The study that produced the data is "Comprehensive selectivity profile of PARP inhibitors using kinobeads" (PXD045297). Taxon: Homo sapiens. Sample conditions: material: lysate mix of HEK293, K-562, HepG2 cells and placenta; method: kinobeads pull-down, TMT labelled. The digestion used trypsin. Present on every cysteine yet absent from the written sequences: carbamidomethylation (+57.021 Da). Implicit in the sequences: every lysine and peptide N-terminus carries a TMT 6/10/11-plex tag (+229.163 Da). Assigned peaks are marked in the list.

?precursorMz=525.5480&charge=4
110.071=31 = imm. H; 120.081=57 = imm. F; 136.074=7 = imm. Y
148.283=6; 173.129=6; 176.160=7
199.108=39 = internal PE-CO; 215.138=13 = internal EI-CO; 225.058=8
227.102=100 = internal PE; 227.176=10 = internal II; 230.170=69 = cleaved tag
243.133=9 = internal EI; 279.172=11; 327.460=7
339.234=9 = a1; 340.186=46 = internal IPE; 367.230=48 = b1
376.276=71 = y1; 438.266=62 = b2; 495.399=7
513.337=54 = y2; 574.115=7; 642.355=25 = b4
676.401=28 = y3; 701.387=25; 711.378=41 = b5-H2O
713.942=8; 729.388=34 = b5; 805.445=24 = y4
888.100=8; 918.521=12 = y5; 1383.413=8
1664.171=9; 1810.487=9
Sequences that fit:
1. HAFGSIPEIIEYHK (almost certain)
Calculated mass: 2098.1617 Da
Mass error: +0.6 ppm
Share of listed intensity explained: 86%
Backbone bonds with an ion: 9 of 13
From protein: Tyrosine-protein kinase Tec (TEC, P42680)
Residues: 318-331
Protein's organism: Homo sapiens
Measured neutral mass: 2098.163 Da
Residues whose order the peaks leave open: F3-G4, I6-I9